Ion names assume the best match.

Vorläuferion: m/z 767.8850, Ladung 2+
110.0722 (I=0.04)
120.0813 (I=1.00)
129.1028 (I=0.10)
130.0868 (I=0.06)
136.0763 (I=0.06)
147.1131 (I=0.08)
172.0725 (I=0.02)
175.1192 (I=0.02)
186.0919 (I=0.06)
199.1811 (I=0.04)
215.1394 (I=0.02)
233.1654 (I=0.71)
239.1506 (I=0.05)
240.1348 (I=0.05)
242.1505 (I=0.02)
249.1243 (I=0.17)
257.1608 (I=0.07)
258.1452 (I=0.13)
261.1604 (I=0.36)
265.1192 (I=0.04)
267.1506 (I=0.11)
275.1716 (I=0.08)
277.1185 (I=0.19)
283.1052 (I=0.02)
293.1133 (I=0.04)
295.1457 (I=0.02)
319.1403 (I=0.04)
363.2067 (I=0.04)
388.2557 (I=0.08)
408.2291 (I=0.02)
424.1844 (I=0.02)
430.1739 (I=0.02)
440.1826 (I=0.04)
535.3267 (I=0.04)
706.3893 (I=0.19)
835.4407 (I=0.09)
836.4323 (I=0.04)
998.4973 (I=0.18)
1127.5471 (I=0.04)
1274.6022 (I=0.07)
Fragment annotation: F immonium 120.0813, a2 233.1654, b2 261.1604, int(FE) 277.1185, y6 706.3893, y8 998.4973, int(FE-CO) 249.1243, y2-NH3 258.1452, int(FF-CO) 267.1506, y1-H2O 129.1028, y7 835.4407, y3 388.2557, y1 147.1131, y2 275.1716, y2-H2O 257.1608, y10 1274.6022, Y immonium 136.0763, y1-NH3 130.0868, y4 535.3267, int(FEY) 440.1826, int(GNF) 319.1403, int(EY-CO) 265.1192, int(EY) 293.1133, y9 1127.5471, int(FF) 295.1457, b3 408.2291, int(GN) 172.0725, int(FFE) 424.1844, int(IQ) 242.1505
Leading candidate: LFFEYEGNFIQK
Chance of being right: 99%
Elemental formula: C75H103N15O20
Mass error: +3.3 ppm
Source protein: Glucokinase regulatory protein (GCKR, Q14397)
Position in protein: 464-475
Protein's organism: Homo sapiens
Observed mass: 1533.755 Da

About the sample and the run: Origin (species): Homo sapiens. The fragmentation method was HCD.